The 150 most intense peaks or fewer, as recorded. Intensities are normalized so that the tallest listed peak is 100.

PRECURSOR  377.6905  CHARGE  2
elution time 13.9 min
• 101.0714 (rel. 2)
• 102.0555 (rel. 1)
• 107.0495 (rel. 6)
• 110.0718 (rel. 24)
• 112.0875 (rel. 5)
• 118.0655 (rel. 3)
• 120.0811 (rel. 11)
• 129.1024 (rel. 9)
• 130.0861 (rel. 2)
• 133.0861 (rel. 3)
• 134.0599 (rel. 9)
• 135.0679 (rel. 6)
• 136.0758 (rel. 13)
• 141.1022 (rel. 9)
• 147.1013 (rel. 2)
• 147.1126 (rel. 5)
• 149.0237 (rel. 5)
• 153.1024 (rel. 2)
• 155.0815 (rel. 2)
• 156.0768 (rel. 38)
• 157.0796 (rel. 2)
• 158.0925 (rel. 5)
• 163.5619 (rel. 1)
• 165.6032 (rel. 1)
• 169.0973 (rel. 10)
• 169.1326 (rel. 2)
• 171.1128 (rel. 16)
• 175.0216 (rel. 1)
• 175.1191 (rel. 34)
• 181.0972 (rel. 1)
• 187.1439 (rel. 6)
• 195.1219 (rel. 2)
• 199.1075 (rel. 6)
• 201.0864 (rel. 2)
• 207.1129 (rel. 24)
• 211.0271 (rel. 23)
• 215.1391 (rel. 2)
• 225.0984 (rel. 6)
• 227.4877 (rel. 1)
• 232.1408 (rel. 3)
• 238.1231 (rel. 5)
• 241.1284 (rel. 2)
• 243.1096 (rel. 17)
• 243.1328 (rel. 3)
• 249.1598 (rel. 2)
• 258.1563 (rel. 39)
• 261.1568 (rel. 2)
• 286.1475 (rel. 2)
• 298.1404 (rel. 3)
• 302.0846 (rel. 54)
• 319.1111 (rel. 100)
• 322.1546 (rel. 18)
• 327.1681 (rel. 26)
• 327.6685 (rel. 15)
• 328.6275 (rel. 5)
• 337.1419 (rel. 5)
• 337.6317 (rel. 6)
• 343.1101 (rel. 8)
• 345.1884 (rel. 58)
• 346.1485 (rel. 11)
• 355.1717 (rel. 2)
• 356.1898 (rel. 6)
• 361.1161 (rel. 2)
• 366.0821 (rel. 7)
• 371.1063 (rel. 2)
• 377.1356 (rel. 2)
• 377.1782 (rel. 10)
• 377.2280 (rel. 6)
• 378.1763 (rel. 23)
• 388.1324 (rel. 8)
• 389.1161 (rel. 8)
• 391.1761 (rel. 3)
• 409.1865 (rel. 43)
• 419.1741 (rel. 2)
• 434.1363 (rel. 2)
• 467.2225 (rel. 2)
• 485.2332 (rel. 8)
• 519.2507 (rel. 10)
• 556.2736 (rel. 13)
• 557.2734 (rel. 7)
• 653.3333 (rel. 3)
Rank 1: TPAELSH
Assignment confidence: confident
Calculated monoisotopic mass: 753.3657 Da | Explained intensity: 23% | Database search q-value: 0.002 | From protein: L-ascorbate peroxidase 1, cytosolic (APX1, Q10N21) | Taxon: Oryza sativa | Stretches of unproven order: none
Fragment matches:
  102.0555 imm(E)
  110.0718 imm(H)
  156.0768 y1
  157.0796 y1+i
  171.1128 a2
  181.0972 b2-18
  199.1075 b2
  225.0984 y2-18
  243.1096 y2
  298.1404 PAE internal
  327.1681 y6^2
  327.6685 y6^2+i
  356.1898 y3
  467.2225 y4-18
  485.2332 y4
  556.2736 y5
  557.2734 y5+i
  653.3333 y6

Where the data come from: The biological material was derived from Oryza sativa. The enzyme used for digestion was trypsin. The instrument used was Q Exactive.